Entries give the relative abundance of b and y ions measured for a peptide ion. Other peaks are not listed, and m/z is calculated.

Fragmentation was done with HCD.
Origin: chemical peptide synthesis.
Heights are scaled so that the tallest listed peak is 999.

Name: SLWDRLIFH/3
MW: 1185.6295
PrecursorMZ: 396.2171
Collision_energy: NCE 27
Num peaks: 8
156.077 370 y1
201.123 80 b2
303.145 100 y2
343.211 50 y5 2+
400.724 90 y6 2+
493.764 999 y7 2+
550.306 80 y8 2+
800.441 30 y6

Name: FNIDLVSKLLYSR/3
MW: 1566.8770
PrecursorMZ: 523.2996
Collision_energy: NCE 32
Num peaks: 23
175.119 90 y1
262.119 869 b2
262.151 130 y2
375.203 40 b3
390.242 110 y6 2+
425.214 559 y3
433.758 290 y7 2+
483.293 370 y8 2+
490.230 50 b4
538.298 709 y4
539.835 589 y9 2+
597.348 899 y10 2+
603.314 30 b5
651.382 769 y5
653.890 979 y11 2+
710.912 609 y12 2+
779.477 250 y6
789.414 10 b7
866.509 999 y7
965.578 300 y8
1030.593 20 b9
1078.662 90 y9
1193.689 160 y10

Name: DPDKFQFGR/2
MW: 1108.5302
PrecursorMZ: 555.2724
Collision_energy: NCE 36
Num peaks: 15
175.119 90 y1
213.087 230 b2
232.140 80 y2
328.114 100 b3
379.209 200 y3
391.719 170 y6 2+
449.233 90 y7 2+
456.209 30 b4
497.759 380 y8 2+
507.267 390 y4
603.277 20 b5
654.336 999 y5
782.431 420 y6
897.458 410 y7
994.510 20 y8